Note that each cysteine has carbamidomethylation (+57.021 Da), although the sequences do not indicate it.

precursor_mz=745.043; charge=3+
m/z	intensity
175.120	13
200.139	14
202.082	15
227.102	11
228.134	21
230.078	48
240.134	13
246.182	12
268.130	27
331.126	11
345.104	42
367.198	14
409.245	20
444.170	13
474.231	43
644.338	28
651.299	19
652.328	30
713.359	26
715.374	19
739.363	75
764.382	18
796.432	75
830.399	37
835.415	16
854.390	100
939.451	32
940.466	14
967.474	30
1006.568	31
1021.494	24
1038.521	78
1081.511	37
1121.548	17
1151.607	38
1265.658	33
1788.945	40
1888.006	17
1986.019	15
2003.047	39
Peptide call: STGYFHGLIQAEVDAGIPSDR
Confidence in the match: 85%
Competing matches: n/a
Matched intensity: 18%; Bonds covered: 5 of 20; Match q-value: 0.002; Protein match: Acyl-protein thioesterase 1 (BJF96_g5305, A0A2J8DYI4); Protein's organism: Verticillium dahliae; Precursor neutral mass: 2232.107 Da
What each peak is:
175.120	13	y(1)
200.139	14	?
202.082	15	?
227.102	11	?
228.134	21	?
230.078	48	?
240.134	13	?
246.182	12	?
268.130	27	?
331.126	11	?
345.104	42	?
367.198	14	?
409.245	20	?
444.170	13	?
474.231	43	y(4)
644.338	28	y(6)
651.299	19	?
652.328	30	?
713.359	26	?
715.374	19	y(7)
739.363	75	prec-NH3+++
764.382	18	?
796.432	75	?
830.399	37	y(8)
835.415	16	?
854.390	100	?
939.451	32	?
940.466	14	?
967.474	30	?
1006.568	31	?
1021.494	24	?
1038.521	78	?
1081.511	37	?
1121.548	17	?
1151.607	38	?
1265.658	33	?
1788.945	40	?
1888.006	17	?
1986.019	15	?
2003.047	39	?

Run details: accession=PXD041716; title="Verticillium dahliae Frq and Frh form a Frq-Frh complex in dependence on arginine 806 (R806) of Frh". This sample is of Verticillium dahliae JR2 origin. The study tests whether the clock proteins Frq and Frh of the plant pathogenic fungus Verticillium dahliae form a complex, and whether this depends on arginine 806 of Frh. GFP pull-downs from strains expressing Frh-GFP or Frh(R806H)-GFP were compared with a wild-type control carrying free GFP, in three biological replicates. Sample conditions: strain: JR2; material: mycelium; medium: simulated xylem medium; time: 2 days; extract: GFP pull-down eluate. Peptides were generated by digestion with trypsin. Run on Q Exactive HF. Fragments with a clear isotope pattern were recalculated as singly charged ions.